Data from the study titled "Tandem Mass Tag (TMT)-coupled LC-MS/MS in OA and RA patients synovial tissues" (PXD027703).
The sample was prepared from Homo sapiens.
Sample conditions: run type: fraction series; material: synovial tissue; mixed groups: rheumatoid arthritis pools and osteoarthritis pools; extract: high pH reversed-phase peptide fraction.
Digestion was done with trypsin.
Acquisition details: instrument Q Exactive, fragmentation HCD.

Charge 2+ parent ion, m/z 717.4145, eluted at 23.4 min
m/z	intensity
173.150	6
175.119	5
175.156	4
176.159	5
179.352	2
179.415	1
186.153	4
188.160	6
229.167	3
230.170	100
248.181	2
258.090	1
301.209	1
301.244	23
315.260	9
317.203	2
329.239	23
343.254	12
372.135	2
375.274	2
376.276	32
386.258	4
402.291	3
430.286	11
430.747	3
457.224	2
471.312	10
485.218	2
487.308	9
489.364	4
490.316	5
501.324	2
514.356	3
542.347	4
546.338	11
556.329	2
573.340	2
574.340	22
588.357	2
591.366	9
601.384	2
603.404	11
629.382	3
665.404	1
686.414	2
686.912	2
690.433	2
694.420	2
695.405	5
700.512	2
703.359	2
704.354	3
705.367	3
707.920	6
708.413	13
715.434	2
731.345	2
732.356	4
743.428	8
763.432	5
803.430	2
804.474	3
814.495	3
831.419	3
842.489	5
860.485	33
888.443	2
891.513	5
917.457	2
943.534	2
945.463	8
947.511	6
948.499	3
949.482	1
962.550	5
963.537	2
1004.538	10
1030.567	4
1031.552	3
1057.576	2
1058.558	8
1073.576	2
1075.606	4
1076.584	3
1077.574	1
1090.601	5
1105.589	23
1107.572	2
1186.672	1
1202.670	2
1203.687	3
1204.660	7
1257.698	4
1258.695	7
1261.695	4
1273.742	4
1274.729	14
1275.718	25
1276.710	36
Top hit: (+229.16)-VTGSPC(+57.02)GGIK(+229.16) - 99%
Share of listed intensity explained: 52%
Bonds covered: 9 of 9
Peptide ends: one end was not made by the enzyme
Annotation: 230.17 = whole tag | 301.24 = a1 | 329.24 = b1 | 372.14 = int PC(+57.02)GG | 376.28 = y1 | 402.29 = a2 | 430.29 = b2 | 430.75 = y6++ | 485.22 = int PC(+57.02)GGI | 487.31 = b3 | 489.36 = y2 | 556.33 = b4-H2O | 574.34 = b4 | 603.40 = y4 | 708.41 = p-H2O++ | 763.43 = y5 | 803.43 = a6 | 831.42 = b6 | 860.49 = y6 | 888.44 = b7 | 945.46 = b8 | 947.51 = y7 | 1004.54 = y8 | 1058.56 = b9 | 1105.59 = y9